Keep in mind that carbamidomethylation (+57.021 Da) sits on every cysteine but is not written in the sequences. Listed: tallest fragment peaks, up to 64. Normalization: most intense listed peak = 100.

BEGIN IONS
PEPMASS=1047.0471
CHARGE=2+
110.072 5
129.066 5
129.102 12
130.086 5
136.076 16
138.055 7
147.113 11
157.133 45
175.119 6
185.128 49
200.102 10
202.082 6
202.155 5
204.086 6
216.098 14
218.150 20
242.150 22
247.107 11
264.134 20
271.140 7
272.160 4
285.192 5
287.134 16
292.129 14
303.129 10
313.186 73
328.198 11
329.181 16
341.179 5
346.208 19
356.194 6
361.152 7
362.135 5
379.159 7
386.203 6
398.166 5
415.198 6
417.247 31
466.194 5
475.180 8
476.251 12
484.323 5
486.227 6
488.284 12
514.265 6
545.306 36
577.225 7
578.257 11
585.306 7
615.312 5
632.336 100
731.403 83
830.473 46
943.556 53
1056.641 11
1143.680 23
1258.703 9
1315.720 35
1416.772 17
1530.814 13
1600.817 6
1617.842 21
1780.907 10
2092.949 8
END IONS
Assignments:
  129.07 internal-GA
  129.10 y_1-H2O
  130.09 y_1-NH3
  136.08 immonium Y
  147.11 y_1
  157.13 a_2
  185.13 b_2
  200.10 internal-AQ
  202.08 internal-SN
  216.10 internal-NT
  218.15 y_2
  242.15 internal-LQ
  264.13 internal-QY-CO
  271.14 internal-AAQ
  285.19 a_3
  287.13 internal-SGAA
  292.13 internal-QY
  303.13 internal-SNT
  313.19 b_3
  328.20 y_3-H2O
  329.18 y_3-NH3
  346.21 y_3
  361.15 internal-QYS-H2O
  379.16 internal-QYS
  417.25 y_4
  466.19 internal-YSNT
  476.25 b_4
  488.28 y_5
  545.31 y_6
  615.31 y_7-NH3
  632.34 y_7
  731.40 y_8
  830.47 y_9
  943.56 y_10
  1056.64 y_11
  1143.68 y_12
  1258.70 y_13
  1315.72 y_14
  1416.77 y_15
  1530.81 y_16
  1600.82 y_17-NH3
  1617.84 y_17
  1780.91 y_18
Peptide: ALQYSNTGDSILVVSGAAQAK
ID confidence: firm, 99%
Modified residues: none | Calculated monoisotopic mass: 2092.0800 Da | Intensity explained: 88% | Bond coverage: 19 of 20 | Observed mass: 2092.080 Da | Order not fixed by the main ion series: A1-L2

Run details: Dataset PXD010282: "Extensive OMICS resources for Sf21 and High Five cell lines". Species in the dataset: Spodoptera frugiperda and Trichoplusia ni. Sample conditions: strain: Sf21; material: cells; extract: tryptic peptides, high pH reversed-phase prefractionated; method: MaxQuant Andromeda peak list, HCD FTMS. Proteins were digested with trypsin. Fragment m/z values are singly charged equivalents where a charge could be assigned, and as recorded otherwise.